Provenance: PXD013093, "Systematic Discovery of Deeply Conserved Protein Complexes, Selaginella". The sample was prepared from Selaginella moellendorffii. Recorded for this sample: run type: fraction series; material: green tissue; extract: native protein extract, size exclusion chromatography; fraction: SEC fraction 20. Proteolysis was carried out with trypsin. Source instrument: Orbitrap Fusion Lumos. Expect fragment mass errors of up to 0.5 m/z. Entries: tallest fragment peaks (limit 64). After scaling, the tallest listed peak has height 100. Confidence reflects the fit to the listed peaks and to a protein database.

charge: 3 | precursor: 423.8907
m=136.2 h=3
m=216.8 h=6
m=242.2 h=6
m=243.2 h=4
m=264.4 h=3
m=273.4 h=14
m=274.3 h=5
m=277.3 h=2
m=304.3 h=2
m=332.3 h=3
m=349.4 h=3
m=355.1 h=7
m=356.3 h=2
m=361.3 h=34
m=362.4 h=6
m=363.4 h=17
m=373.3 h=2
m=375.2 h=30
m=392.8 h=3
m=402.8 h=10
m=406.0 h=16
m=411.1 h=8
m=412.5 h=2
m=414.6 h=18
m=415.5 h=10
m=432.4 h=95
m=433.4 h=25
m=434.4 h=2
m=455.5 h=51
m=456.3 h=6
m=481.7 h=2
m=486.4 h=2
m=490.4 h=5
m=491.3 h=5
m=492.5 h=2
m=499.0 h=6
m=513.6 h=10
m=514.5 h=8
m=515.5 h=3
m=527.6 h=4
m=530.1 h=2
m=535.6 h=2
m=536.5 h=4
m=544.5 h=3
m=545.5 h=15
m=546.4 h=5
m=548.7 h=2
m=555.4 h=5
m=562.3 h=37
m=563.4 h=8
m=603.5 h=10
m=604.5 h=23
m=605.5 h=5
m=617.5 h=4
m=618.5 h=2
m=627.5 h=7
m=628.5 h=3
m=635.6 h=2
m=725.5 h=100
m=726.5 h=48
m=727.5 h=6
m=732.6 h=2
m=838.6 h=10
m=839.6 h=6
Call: RFEEYLASVR
Match confidence: 99%
Modifications: none; Calculated mass: 1268.6513 Da; Precursor error: -0.8 ppm; Intensity explained: 61%; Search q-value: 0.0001
Peaks accounted for:
m=136.2 h=3 imm Y
m=216.8 h=6 unassigned
m=242.2 h=6 unassigned
m=243.2 h=4 unassigned
m=264.4 h=3 unassigned
m=273.4 h=14 y(5)(2+)
m=274.3 h=5 unassigned
m=277.3 h=2 unassigned
m=304.3 h=2 b(2)
m=332.3 h=3 unassigned
m=349.4 h=3 unassigned
m=355.1 h=7 unassigned
m=356.3 h=2 unassigned
m=361.3 h=34 y(3)
m=362.4 h=6 y(3) isotope
m=363.4 h=17 b(5)(2+)
m=373.3 h=2 unassigned
m=375.2 h=30 unassigned
m=392.8 h=3 unassigned
m=402.8 h=10 unassigned
m=406.0 h=16 unassigned
m=411.1 h=8 unassigned
m=412.5 h=2 unassigned
m=414.6 h=18 unassigned
m=415.5 h=10 unassigned
m=432.4 h=95 y(4)
m=433.4 h=25 unassigned
m=434.4 h=2 unassigned
m=455.5 h=51 b(7)(2+)
m=456.3 h=6 unassigned
m=481.7 h=2 unassigned
m=486.4 h=2 unassigned
m=490.4 h=5 unassigned
m=491.3 h=5 unassigned
m=492.5 h=2 unassigned
m=499.0 h=6 b(8)(2+)
m=513.6 h=10 unassigned
m=514.5 h=8 unassigned
m=515.5 h=3 unassigned
m=527.6 h=4 unassigned
m=530.1 h=2 unassigned
m=535.6 h=2 unassigned
m=536.5 h=4 unassigned
m=544.5 h=3 unassigned
m=545.5 h=15 y(5)
m=546.4 h=5 y(5) isotope
m=548.7 h=2 unassigned
m=555.4 h=5 unassigned
m=562.3 h=37 b(4)
m=563.4 h=8 b(4) isotope
m=603.5 h=10 unassigned
m=604.5 h=23 unassigned
m=605.5 h=5 unassigned
m=617.5 h=4 unassigned
m=618.5 h=2 unassigned
m=627.5 h=7 unassigned
m=628.5 h=3 unassigned
m=635.6 h=2 unassigned
m=725.5 h=100 b(5)
m=726.5 h=48 b(5) isotope
m=727.5 h=6 unassigned
m=732.6 h=2 unassigned
m=838.6 h=10 b(6)
m=839.6 h=6 b(6) isotope